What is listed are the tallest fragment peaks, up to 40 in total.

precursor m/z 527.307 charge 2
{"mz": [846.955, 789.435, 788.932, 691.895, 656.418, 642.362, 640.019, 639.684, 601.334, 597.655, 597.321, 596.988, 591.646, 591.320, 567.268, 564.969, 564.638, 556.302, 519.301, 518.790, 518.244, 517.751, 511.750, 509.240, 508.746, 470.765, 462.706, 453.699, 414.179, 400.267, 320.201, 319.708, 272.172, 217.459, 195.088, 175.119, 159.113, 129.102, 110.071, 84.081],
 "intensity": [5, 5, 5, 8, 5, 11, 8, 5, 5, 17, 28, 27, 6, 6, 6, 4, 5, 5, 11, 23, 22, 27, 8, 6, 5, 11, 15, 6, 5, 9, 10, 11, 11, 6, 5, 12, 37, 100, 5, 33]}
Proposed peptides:
1. NRVKPHFR (highly likely)
Modifications: none
Formula: C47H76N18O10
Calculated mass: 1052.5992 Da
Share of listed intensity explained: 14%
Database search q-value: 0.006
Species: Mus musculus
Interpreted peaks:
84.08 → imm(K-NH3)
110.07 → imm(H)
175.12 → y1
518.79 → p-NH3^2
556.30 → y4

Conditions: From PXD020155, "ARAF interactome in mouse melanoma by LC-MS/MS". Sample: Mus musculus. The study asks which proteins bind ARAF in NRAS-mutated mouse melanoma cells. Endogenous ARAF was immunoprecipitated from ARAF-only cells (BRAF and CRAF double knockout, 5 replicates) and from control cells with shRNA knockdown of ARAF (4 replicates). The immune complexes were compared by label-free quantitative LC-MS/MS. Sample conditions: strain: NRAS-mutated mouse melanoma cells; material: cultured melanoma cells; medium: HAM F-12 with 10% fetal bovine serum; extract: anti-ARAF immunoprecipitation, on-bead tryptic digest. The peptides result from digestion with trypsin. Peptides were fragmented with HCD and the spectra were recorded on Q Exactive HF-X.